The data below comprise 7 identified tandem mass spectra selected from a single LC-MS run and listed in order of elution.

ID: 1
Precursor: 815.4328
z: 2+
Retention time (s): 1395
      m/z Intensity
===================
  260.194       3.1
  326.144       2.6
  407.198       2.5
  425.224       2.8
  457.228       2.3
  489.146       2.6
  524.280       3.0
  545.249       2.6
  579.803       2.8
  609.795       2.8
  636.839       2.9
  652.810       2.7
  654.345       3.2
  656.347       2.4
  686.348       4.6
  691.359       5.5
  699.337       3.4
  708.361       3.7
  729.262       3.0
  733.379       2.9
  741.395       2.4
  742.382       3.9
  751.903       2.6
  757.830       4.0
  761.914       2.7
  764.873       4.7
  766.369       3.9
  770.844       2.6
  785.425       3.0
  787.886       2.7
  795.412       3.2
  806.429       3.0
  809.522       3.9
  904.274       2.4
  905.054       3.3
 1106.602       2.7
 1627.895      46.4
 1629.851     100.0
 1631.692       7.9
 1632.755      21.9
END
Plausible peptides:
1. SHTVVKGDTPYNIAK (fairly confident, 90%)
Assigned peaks: 1629.851 prec, 742.382 b14 2+, 806.429 y7, 524.280 b5, 733.379 b14-H2O 2+, 1106.602 y10, 326.144 b3, 407.198 b4-H2O

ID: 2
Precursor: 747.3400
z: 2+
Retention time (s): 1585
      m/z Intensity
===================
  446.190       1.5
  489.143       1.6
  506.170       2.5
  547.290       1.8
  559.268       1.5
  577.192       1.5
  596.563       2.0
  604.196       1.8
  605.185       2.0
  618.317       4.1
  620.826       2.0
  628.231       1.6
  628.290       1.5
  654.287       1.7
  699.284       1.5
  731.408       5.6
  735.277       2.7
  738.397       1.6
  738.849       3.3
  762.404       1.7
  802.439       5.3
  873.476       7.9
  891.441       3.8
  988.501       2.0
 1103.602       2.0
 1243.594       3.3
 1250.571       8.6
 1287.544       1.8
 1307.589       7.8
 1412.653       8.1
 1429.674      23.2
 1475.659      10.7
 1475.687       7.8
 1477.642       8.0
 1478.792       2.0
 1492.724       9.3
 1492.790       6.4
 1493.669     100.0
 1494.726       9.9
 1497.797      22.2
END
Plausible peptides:
1. WGDM[Oxidation]DAALADKER (confident, 99%)
Assigned peaks: 1493.669 prec, 1250.571 y11, 873.476 y8, 1307.589 y12, 731.408 y6, 802.439 y7, 618.317 y5, 1243.594 y12-CH4SO, 506.170 b4, 988.501 y9, 547.290 y4, 654.287 y12 2+, 628.231 b6-CH4SO, 559.268 y10-H2O 2+

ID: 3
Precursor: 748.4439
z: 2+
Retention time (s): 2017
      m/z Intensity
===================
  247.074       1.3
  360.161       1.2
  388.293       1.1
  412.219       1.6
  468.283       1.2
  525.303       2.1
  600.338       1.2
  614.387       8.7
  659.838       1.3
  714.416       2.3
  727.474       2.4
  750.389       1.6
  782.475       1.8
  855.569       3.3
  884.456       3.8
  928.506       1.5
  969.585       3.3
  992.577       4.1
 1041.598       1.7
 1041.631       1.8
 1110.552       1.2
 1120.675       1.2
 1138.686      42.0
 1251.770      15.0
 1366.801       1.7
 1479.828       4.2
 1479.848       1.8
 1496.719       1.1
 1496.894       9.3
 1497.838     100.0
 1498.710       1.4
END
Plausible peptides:
1. KNVILVDPQQTIK (fairly confident, 90%)
Assigned peaks: 714.416 y6, 782.475 b7, 1041.598 y9, 928.506 y8, 600.338 y5-NH3
Probable second peptide in the scan: MDIPADKIPELKK/2 at m/z 749.42, with 247.074 b2, 360.161 b3, 388.293 y3, 614.387 y5, 727.474 y6, 855.569 y7, 884.456 b8, 1041.631 y9, 1110.552 b10, 1138.686 y10, 1251.770 y11, 1366.801 y12

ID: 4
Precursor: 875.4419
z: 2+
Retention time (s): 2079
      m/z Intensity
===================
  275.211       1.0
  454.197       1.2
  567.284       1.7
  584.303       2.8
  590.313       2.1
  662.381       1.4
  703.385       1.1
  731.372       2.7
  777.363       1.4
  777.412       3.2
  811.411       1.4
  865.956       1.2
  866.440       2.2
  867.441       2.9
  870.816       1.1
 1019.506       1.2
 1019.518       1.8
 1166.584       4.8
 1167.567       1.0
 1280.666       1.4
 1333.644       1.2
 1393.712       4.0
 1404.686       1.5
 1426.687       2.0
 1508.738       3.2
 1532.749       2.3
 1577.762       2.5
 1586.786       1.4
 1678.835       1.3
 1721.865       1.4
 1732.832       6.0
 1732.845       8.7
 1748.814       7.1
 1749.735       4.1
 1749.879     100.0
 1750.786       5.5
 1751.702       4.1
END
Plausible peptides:
1. AGLDNLFNQDQTSAKK (confident, 99%)
Assigned peaks: 1749.879 prec, 1166.584 y10, 1393.712 y12, 777.412 y7, 1508.738 y13, 584.303 b6, 731.372 b7, 866.440 prec-H2O 2+, 567.284 b6-NH3, 662.381 y6, 811.411 y14 2+, 1678.835 y15, 1019.506 y9, 454.197 b5-NH3, 275.211 y2

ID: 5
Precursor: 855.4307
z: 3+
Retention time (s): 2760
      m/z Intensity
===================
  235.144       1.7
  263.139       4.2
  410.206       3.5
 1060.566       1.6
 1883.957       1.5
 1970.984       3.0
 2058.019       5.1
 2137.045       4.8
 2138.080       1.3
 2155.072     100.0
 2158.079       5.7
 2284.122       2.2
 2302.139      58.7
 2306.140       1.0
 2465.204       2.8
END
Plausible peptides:
1. VYFPSSNNSFTFISENKNVEIK (fairly confident, 90%)
Assigned peaks: 2155.072 y19, 2302.139 y20, 2058.019 y18, 2137.045 y19-H2O, 263.139 b2, 410.206 b3, 1970.984 y17, 2465.204 y21, 2284.122 y20-H2O, 235.144 a2, 1060.566 y9, 1883.957 y16

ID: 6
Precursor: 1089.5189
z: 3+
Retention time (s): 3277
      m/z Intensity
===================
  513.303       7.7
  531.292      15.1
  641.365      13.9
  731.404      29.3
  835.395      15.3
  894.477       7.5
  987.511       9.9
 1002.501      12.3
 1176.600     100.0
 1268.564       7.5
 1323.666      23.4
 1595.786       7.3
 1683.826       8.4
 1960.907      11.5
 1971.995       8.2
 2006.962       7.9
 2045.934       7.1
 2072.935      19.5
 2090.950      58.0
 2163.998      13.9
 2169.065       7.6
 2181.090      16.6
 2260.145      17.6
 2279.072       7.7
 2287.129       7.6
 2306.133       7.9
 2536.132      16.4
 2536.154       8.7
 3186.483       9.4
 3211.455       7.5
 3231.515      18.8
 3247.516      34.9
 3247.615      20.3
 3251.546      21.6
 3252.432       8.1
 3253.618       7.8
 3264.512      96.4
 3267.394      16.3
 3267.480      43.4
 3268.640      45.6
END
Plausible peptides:
1. VQTALQSM[Oxidation]LNGFYDSGTNFPANYSIDIQR (fairly confident, 90%)
Assigned peaks: 1176.600 y10, 2090.950 b19, 731.404 y6, 1323.666 y11, 2072.935 b19-H2O, 531.292 y4, 641.365 b6, 1960.907 y17, 2536.154 b23, 513.303 b5, 2279.072 y20, 894.477 y7, 1595.786 y14

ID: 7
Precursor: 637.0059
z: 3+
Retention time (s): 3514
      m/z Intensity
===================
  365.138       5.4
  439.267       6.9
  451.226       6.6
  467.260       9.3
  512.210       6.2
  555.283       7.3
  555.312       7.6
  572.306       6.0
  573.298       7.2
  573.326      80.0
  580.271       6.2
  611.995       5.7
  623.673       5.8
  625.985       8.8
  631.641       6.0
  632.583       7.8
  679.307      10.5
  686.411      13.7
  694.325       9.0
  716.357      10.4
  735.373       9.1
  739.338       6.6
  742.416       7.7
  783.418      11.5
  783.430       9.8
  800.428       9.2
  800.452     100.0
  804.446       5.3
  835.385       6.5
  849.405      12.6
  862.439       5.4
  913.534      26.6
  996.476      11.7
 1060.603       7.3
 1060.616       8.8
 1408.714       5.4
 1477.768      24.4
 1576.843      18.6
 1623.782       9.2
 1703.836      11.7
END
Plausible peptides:
1. GINSISYNFLNLPSEIK (fairly confident, 90%)
Assigned peaks: 800.452 y7, 573.326 y5, 913.534 y8, 686.411 y6, 849.405 b8, 996.476 b9, 783.430 y7-NH3, 467.260 b5-H2O, 735.373 b7, 555.312 y5-H2O, 555.283 b6-NH3, 1060.603 y9, 572.306 b6

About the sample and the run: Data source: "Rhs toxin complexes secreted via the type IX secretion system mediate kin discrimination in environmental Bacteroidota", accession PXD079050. The sample originates from Chryseobacterium nematophagum. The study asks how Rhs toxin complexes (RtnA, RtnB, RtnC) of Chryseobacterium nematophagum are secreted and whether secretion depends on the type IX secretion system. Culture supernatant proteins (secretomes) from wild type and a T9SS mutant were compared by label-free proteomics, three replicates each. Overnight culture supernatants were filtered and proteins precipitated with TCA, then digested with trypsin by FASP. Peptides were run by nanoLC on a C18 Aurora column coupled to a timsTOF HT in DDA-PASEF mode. Cleavage enzyme: trypsin. What were the spectra measured on? timsTOF HT.